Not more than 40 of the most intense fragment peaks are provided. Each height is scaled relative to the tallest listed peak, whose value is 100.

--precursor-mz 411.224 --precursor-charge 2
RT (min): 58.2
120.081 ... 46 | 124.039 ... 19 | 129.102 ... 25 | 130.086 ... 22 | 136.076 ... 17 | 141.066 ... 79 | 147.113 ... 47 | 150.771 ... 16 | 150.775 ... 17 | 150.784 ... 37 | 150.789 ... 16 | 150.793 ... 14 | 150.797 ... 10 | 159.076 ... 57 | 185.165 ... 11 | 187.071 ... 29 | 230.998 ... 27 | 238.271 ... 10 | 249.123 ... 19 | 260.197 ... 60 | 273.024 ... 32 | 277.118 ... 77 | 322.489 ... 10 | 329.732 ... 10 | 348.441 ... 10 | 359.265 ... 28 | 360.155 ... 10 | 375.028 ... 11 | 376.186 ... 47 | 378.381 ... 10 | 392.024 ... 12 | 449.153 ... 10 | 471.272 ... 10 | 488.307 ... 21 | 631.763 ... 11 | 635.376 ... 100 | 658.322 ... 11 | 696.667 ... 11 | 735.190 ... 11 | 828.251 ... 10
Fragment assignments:
ion	m/z
y1	147.113
y2	260.197
y3	359.265
y4	488.307
y5	635.376
b2	187.071
y1-H2O	129.102
y1-NH3	130.086
a2	159.076
int(EF-CO)	249.123
int(EF)	277.118
int(FEV)	376.186
Imm-F	120.081
Proposed peptides:
1. GEFEVIK (confident, 99%)
Mods: none; Molecular formula: C38H60N8O12; Intensity explained: 56%; Bond coverage: 5 of 6; Observed mass: 820.433 Da

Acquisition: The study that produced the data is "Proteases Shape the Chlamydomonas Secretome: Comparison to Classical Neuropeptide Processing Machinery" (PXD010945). This one is from Chlamydomonas reinhardtii. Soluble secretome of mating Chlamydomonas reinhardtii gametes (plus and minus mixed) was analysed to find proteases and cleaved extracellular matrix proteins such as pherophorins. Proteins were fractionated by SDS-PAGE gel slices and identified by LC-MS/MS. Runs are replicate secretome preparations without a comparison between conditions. The sample: material: soluble secretome of mating gametes; extract: SDS-PAGE gel slice, tryptic digest. Protein cleavage by trypsin. The instrument was Orbitrap Fusion.